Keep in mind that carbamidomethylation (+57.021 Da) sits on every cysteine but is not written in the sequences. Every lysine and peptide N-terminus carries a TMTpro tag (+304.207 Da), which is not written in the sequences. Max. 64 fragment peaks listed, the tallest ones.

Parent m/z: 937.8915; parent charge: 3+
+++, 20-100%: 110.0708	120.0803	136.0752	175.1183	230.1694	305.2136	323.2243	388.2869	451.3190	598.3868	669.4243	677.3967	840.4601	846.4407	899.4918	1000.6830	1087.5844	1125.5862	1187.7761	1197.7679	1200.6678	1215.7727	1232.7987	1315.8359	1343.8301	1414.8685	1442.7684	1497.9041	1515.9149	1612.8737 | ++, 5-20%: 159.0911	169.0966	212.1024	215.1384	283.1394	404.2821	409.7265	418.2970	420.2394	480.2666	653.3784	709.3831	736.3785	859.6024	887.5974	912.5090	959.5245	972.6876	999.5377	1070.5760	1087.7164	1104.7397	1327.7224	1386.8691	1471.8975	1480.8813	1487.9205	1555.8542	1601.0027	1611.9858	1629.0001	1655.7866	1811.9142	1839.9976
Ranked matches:
1) RLVTLISQQATLLASNEAFK (prob. 99%)
Modified residues: only the fixed ones | Formula: C114[13C]14H217N29[15N]4O36 | Calculated monoisotopic mass: 2810.6515 Da | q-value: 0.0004 | Species: Mus musculus
Annotation: 451.3190 (y1), 1497.9041 (b11-H2O), 1343.8301 (b9), 1414.8685 (b10), 1515.9149 (b11), 1215.7727 (b8), 305.2136 (tag ion), 120.0803 (Imm-F), 598.3868 (y2), 1315.8359 (a9), 1000.6830 (b6), 1197.7679 (b8-H2O), 1187.7761 (a8), 669.4243 (y3), 999.5377 (y6), 1070.5760 (y7), 1087.7164 (b7), 1487.9205 (a11), 859.6024 (a5), 887.5974 (b5), 972.6876 (a6), 1386.8691 (a10), 1611.9858 (b12-NH3), 1629.0001 (b12), 215.1384 (int. TL), 1601.0027 (a12), 912.5090 (y5)

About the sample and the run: Biological source: Mus musculus. Experimental condition: material: chondrocytes; extract: total protein (unenriched); fraction: 01. Cleaved with trypsin. The peptides were measured on Orbitrap Fusion Lumos.